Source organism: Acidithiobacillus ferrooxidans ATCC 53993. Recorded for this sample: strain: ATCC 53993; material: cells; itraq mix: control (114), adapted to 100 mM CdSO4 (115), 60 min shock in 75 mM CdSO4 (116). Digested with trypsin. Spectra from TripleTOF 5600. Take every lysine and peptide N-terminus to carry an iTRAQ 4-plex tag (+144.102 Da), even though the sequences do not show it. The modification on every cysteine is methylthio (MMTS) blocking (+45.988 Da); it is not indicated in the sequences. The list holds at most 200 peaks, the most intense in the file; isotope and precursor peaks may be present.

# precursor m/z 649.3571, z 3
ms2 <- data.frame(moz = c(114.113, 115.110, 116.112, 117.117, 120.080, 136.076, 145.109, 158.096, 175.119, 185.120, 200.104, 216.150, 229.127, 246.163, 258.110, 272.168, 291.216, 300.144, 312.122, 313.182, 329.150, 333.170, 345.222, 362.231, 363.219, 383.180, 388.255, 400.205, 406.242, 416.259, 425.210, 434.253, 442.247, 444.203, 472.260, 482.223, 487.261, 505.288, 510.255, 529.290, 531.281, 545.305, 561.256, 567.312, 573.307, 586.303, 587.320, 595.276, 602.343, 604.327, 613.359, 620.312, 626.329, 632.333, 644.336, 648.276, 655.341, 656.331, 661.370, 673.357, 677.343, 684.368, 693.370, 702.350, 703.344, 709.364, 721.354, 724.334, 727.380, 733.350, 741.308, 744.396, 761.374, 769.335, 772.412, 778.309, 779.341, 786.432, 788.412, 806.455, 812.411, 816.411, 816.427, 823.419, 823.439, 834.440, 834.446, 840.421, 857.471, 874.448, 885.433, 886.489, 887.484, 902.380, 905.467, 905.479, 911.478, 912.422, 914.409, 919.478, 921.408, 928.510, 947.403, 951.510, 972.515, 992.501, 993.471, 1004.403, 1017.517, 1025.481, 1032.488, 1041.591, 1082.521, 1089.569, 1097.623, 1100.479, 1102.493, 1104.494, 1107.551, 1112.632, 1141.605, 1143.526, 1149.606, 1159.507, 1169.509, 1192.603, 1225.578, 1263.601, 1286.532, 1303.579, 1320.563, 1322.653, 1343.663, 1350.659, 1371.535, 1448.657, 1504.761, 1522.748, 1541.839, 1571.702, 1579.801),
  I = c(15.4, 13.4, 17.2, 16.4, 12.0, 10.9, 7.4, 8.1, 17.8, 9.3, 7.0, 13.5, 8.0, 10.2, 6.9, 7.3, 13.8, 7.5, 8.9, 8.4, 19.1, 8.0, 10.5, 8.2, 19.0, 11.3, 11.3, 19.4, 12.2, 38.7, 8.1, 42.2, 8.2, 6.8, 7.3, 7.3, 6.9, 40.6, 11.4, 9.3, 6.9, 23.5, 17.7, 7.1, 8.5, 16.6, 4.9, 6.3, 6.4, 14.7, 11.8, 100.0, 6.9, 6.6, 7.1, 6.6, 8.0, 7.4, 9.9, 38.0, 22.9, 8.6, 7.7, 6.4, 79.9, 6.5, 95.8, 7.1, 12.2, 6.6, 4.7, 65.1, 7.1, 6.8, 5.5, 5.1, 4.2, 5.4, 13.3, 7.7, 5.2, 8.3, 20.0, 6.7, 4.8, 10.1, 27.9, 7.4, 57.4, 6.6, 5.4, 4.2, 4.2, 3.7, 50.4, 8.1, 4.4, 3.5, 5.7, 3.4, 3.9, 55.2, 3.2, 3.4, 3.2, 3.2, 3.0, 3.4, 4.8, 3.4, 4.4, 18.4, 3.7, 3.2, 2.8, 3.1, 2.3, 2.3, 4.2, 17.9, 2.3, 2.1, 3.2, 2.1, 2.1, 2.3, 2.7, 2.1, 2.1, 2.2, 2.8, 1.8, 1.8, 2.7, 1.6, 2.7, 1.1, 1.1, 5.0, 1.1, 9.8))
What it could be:
1. AFAADTLALALAQEAVAR (confidence 99%)
Calculated monoisotopic mass: 1945.0755 Da
Mass error: -13.3 ppm
Intensity explained: 56%
Backbone bonds with an ion: 16 of 17
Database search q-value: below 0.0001
Species: Acidithiobacillus ferrooxidans
Precursor neutral mass: 1945.049 Da
Order not fixed by the main ion series: V16-A17
What each peak is:
620.312	b5+
721.354	b6+
703.344	b6-H2O+
744.396	y7+
857.471	y8+
928.510	y9+
434.253	b3+
505.288	b4+
416.259	y4+
673.357	y6+
834.446	b7+
545.305	y5+
816.427	b7-H2O+
363.219	b2+
1041.591	y10+
1112.632	y11+
175.119	y1+
116.112	reporter ion
117.117	reporter ion
114.113	reporter ion
216.150	b1+
115.110	reporter ion
727.380	y7-NH3+
120.080	Imm-F
613.359	y12++
345.222	y3+
313.182	internal LAQ
905.479	b8+
229.127	y2-NH3+
655.341	y6-H2O+
145.109	intact tag
656.331	y6-NH3+
911.478	y9-NH3+